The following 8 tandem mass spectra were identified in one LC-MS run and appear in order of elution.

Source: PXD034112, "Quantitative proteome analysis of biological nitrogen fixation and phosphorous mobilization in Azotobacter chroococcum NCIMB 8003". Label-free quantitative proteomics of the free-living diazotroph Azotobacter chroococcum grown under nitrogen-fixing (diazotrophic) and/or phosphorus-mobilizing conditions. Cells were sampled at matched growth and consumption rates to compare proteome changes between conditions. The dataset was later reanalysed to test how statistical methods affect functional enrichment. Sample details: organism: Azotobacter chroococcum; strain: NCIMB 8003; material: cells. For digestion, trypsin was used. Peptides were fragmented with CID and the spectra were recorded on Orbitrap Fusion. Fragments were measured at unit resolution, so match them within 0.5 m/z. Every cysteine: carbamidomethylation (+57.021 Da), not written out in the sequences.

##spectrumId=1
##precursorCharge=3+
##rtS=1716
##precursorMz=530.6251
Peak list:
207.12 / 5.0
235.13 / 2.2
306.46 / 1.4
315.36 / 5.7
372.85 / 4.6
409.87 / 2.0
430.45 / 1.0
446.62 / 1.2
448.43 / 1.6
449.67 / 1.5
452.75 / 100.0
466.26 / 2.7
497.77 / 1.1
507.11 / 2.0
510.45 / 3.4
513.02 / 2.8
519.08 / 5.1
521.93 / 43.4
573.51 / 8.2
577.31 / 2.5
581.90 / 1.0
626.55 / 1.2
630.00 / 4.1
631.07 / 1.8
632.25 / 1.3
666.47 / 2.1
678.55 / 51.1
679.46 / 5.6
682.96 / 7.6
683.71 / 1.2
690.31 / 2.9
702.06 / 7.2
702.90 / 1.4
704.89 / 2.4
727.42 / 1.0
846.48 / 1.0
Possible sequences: {"AYPLASKDDQGRLR": "90%"}
Fragment ions:
207.12 a2
235.13 b2
315.36 y5++
372.85 y6++
452.75 y12+++
507.11 y13+++
573.51 y10++
630.00 y11++
678.55 y12++
846.48 b8

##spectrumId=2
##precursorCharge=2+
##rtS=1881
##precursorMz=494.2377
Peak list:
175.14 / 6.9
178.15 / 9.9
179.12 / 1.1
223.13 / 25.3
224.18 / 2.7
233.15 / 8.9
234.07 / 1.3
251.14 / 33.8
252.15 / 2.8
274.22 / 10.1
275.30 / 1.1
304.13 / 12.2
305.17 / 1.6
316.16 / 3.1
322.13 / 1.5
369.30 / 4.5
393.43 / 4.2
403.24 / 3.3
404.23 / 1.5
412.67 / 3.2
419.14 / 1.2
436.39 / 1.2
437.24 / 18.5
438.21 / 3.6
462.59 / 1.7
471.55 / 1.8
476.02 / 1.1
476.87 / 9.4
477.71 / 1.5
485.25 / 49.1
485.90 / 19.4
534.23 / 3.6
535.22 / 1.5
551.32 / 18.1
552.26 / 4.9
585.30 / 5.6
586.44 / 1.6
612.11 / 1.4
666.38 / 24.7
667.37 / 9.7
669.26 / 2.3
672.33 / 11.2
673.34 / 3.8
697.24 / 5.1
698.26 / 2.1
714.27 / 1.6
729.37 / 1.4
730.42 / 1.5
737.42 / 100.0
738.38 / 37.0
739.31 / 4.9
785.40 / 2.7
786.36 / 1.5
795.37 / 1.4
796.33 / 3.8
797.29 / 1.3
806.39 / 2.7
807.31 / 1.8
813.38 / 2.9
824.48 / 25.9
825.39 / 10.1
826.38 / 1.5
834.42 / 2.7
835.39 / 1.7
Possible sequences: {"YSADNYVR": "99%"}
Fragment ions:
175.14 y1
223.13 a2
233.15 b2-H2O
251.14 b2
274.22 y2
304.13 b3-H2O
369.30 y6++
412.67 y7++
437.24 b4 or y3
485.25 p-H2O++
551.32 y4
552.26 y4 13C
666.38 y5
667.37 y5 13C
697.24 b6-NH3
698.26 b6-NH3 13C
737.42 y6
738.38 y6 13C
785.40 a7
796.33 b7-NH3
797.29 b7-NH3 13C
806.39 y7-H2O
807.31 y7-H2O 13C
813.38 b7
824.48 y7
825.39 y7 13C

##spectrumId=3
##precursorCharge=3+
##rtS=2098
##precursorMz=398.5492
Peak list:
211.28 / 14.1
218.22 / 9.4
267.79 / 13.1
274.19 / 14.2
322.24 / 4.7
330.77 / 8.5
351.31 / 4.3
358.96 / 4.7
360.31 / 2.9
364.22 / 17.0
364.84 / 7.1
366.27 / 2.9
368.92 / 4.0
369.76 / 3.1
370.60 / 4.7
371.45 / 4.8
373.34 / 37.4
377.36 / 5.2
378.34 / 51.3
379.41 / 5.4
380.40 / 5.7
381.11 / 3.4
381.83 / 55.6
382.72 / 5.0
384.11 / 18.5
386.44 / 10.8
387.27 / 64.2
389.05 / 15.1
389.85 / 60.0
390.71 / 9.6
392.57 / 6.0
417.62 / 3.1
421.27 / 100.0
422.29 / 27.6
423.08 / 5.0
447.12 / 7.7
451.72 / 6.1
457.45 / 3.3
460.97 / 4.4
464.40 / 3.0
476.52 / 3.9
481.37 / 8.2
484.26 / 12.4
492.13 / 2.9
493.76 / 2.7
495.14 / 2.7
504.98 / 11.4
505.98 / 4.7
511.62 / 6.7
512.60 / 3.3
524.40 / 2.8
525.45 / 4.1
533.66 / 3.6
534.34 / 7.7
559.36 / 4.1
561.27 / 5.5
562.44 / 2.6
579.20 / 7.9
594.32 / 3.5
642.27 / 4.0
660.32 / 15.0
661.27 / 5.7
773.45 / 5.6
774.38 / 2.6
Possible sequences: {"GDKEETIFVR": "99%"}
Fragment ions:
211.28 y3++
267.79 y4++
274.19 y2
330.77 b6++
378.34 b7-H2O++
387.27 b7++
421.27 y3
422.29 y3 13C
534.34 y4
559.36 b5
660.32 b6
661.27 b6 13C
773.45 b7
774.38 b7 13C

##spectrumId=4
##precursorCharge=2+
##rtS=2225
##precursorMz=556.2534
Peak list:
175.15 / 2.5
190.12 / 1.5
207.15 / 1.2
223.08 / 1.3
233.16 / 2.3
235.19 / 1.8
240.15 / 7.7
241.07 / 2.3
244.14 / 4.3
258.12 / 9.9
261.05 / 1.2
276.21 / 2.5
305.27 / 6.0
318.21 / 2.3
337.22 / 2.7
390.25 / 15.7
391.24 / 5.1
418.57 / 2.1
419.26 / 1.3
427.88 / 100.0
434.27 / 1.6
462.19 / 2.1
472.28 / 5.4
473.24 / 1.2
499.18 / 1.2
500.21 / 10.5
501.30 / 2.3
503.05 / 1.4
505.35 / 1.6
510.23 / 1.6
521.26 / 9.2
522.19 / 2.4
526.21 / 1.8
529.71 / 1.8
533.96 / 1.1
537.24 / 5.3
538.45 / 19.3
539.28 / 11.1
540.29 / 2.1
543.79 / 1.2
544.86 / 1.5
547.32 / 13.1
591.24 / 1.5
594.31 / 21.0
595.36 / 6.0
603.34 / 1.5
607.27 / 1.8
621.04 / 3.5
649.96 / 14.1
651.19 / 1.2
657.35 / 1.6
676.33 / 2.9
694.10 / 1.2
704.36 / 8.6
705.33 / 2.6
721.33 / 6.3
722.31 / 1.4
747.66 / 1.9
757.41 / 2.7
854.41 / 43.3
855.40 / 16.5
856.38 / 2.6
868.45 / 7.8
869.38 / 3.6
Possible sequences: {"DQFAESMQR": "90%"}
Fragment ions:
175.15 y1
244.14 b2
462.19 b4
521.26 y4
522.19 y4 13C
547.32 p-H2O++
704.36 y6-NH3
705.33 y6-NH3 13C
721.33 y6
722.31 y6 13C
868.45 y7
869.38 y7 13C

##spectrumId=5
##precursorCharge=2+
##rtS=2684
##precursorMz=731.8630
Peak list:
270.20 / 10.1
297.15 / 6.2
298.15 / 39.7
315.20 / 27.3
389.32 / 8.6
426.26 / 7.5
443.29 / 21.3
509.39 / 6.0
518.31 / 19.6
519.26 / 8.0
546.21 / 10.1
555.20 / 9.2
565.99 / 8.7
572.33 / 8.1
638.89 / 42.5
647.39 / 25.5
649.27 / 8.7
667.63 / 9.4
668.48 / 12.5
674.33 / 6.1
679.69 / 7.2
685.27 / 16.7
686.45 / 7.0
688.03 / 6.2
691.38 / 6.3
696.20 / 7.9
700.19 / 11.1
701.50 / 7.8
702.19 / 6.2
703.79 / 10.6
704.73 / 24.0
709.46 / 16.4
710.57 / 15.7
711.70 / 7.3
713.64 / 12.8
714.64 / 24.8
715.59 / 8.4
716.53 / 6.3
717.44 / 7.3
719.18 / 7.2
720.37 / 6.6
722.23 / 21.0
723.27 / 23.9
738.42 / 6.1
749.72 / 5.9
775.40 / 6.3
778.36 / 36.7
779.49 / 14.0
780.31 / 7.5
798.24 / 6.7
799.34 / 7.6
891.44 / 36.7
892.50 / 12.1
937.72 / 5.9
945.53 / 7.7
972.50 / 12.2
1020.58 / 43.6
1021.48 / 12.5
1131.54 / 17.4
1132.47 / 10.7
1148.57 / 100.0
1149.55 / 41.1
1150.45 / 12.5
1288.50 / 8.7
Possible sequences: {"WKQELMEEVDR": "99%"}
Fragment ions:
297.15 b2-H2O
298.15 b2-NH3
315.20 b2
389.32 y3
426.26 b3-NH3
443.29 b3
518.31 y4
519.26 y4 13C
555.20 b4-NH3
565.99 y9-H2O++
572.33 b4
638.89 y10++
647.39 y5
685.27 b5
686.45 b5 13C
778.36 y6
779.49 y6 13C
799.34 b6-NH3
891.44 y7
892.50 y7 13C
945.53 b7
1020.58 y8
1021.48 y8 13C
1131.54 y9-NH3
1132.47 y9-NH3 13C
1148.57 y9
1149.55 y9 13C
1288.50 b10

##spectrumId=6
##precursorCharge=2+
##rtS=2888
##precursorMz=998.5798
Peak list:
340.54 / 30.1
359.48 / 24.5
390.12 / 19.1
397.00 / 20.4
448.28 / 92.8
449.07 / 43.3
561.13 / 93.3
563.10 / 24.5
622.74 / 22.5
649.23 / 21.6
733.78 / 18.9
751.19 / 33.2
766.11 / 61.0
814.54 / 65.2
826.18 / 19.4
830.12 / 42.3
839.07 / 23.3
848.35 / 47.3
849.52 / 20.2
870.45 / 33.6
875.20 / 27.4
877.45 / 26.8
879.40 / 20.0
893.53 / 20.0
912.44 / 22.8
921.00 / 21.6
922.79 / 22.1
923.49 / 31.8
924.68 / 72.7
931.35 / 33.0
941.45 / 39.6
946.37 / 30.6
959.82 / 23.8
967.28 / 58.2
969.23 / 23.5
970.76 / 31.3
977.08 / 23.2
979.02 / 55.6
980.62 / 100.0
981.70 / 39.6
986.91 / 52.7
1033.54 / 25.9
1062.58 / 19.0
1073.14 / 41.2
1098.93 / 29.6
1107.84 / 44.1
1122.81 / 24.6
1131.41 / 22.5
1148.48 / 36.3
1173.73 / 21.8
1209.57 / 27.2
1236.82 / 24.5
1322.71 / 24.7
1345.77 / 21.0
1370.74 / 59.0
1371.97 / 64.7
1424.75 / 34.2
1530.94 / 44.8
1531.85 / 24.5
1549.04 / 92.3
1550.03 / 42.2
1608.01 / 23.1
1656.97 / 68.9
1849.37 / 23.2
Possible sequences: {"NPQTGKPISIEAAKIPGFK": "90%"}
Fragment ions:
448.28 y4
561.13 y5
923.49 b9
941.45 y18++
1236.82 b12
1370.74 y13
1549.04 b15
1550.03 b15 13C
1656.97 y16

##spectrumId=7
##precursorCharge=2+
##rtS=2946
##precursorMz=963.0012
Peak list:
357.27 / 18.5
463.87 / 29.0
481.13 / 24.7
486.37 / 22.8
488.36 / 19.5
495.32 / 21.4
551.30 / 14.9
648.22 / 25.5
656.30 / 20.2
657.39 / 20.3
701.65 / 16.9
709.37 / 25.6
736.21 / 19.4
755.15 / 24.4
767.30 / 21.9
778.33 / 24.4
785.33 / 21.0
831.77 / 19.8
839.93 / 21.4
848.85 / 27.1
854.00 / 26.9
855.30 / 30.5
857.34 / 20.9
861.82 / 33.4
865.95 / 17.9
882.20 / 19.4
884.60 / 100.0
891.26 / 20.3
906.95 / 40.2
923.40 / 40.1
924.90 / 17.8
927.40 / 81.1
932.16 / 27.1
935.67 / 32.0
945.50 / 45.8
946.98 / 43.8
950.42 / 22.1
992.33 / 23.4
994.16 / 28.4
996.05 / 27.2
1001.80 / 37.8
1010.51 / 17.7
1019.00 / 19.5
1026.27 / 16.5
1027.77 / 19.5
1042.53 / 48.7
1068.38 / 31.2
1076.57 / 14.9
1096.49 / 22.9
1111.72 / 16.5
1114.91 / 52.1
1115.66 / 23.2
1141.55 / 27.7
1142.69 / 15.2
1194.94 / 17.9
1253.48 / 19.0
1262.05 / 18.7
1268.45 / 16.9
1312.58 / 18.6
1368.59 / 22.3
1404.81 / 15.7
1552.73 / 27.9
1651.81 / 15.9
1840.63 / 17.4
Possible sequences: {"GASQAAADINAAGGINGEPIK": "90%"}
Fragment ions:
357.27 y3
486.37 y4 or b6
657.39 y6
767.30 b9-H2O
785.33 b9
855.30 y18++
884.60 y9
1253.48 y13
1268.45 b15
1368.59 y14

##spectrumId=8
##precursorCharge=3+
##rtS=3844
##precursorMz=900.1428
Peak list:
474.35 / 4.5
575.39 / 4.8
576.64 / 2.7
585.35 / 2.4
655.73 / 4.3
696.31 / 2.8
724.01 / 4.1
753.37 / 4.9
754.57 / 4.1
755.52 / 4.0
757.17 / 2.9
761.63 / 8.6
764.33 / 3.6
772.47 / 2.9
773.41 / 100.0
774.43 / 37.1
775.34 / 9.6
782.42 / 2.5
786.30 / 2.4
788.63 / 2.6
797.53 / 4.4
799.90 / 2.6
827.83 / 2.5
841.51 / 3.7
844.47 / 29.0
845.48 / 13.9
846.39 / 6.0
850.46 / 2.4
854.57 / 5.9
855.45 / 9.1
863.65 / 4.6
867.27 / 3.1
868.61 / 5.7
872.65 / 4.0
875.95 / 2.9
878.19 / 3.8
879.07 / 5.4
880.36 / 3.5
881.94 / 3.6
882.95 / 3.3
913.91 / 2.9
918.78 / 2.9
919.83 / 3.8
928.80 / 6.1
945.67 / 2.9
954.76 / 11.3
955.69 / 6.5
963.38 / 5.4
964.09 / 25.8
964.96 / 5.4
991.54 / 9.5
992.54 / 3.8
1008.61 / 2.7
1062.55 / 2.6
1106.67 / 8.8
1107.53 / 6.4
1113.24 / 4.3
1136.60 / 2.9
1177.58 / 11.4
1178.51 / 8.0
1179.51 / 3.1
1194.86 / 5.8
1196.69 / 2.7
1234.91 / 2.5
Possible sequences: {"GGATVKPVEAGNIDLVADFAPTTGQGGR": "90%"}
Fragment ions:
474.35 y5
575.39 y6
761.63 b16++
773.41 y8
774.43 y8 13C
844.47 y9
845.48 y9 13C
854.57 b18++
954.76 b20-H2O++
991.54 y10
992.54 y10 13C
1062.55 b22++
1106.67 y11
1107.53 y11 13C
1113.24 b23++
1177.58 y12
1178.51 y12 13C